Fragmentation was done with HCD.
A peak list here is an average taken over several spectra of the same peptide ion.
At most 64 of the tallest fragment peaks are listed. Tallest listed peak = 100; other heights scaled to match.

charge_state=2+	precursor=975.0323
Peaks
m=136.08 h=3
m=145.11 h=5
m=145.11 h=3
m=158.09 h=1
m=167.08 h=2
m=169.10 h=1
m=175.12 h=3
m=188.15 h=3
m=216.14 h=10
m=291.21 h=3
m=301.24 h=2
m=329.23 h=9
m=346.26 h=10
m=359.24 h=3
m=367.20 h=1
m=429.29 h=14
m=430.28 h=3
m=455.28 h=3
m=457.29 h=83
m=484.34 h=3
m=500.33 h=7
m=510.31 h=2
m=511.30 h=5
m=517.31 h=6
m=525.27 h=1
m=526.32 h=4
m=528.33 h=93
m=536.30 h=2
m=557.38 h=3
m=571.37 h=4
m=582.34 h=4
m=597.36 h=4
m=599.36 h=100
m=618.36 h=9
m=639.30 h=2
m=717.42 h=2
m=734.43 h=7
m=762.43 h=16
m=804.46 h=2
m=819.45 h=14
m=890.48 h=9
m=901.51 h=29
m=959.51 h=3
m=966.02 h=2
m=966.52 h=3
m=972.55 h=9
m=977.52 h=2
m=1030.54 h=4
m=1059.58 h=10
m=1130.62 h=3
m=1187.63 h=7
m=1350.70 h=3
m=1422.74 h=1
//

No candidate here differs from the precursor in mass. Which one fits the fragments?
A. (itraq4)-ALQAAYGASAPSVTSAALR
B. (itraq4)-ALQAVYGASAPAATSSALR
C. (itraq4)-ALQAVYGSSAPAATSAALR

Which one? A, (itraq4)-ALQAAYGASAPSVTSAALR.

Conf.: 99%
Explained peaks: y1 = 175.12, y3 = 359.24, y4 = 430.28, y5 = 517.31, y6 = 618.36, y7 = 717.42, y8 = 804.46, y9 = 901.51, y10 = 972.55, y11 = 1059.58, y12 = 1130.62, y13 = 1187.63, y14 = 1350.70, b1 = 216.14, b2 = 329.23, b3 = 457.29, b4 = 528.33, b5 = 599.36, b6 = 762.43, b7 = 819.45, b8 = 890.48, b9 = 977.52, y1-17 = 158.09, b4-18 = 510.31, b4-17 = 511.30, b5-17 = 582.34, b9-18 = 959.51, b10-18 = 1030.54, a1 = 188.15, a2 = 301.24, a3 = 429.29, a4 = 500.33, a5 = 571.37, a6 = 734.43, parent-18(2+) = 966.02, parent-17(2+) = 966.52, internal AP = 169.10, immonium Y = 136.08, tag ion = 145.11